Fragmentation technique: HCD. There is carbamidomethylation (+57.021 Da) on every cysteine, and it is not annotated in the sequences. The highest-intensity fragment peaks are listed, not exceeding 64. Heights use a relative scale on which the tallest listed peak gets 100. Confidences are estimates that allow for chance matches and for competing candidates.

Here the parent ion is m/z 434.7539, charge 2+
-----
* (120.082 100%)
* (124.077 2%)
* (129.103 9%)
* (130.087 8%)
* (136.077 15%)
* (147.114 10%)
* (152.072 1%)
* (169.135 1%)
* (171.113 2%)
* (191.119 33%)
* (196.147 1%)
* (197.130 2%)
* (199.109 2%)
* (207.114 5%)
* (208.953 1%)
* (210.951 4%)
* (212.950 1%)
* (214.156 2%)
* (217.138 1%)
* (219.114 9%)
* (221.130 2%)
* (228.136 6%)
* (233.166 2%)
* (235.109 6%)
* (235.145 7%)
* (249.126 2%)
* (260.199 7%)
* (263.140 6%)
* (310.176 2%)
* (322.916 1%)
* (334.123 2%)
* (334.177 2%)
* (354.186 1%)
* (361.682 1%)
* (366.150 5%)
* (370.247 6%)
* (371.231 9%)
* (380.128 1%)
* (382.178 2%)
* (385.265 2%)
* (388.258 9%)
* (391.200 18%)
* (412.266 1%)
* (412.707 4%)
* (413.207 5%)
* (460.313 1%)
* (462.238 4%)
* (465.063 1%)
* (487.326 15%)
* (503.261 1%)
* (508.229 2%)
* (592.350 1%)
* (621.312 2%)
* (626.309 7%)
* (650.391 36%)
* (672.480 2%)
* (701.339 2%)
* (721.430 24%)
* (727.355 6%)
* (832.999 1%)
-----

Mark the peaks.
{"y1": 147.114, "y2": 260.199, "y3": 388.258, "y4": 487.326, "y5": 650.391, "y6": 721.430, "b2": 219.114, "b3": 382.178, "y1-H2O": 129.103, "y1-NH3": 130.087, "y3-H2O": 370.247, "y3-NH3": 371.231, "a2": 191.119, "a3": 354.186, "internal AY-CO": 207.114, "internal VQ": 228.136, "internal AY": 235.109, "internal YV-CO": 235.145, "internal YV": 263.140, "internal AYV": 334.177, "internal YVQ": 391.200, "internal AYVQ": 462.238, "imm F": 120.082, "imm Y": 136.077}

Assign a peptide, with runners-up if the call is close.
1. FAYVQIK (confidence 0.99)

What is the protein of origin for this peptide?
Lanosterol 14-alpha demethylase (CYP51A1, Q16850), residues 460 to 466.

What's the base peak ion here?
The peak at m/z 120.082 comes from imm F, that is, the immonium ion of phenylalanine.

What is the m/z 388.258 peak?
The annotation at m/z 388.258 is y3, which stands for the last 3 residues (QIK), charge 1+.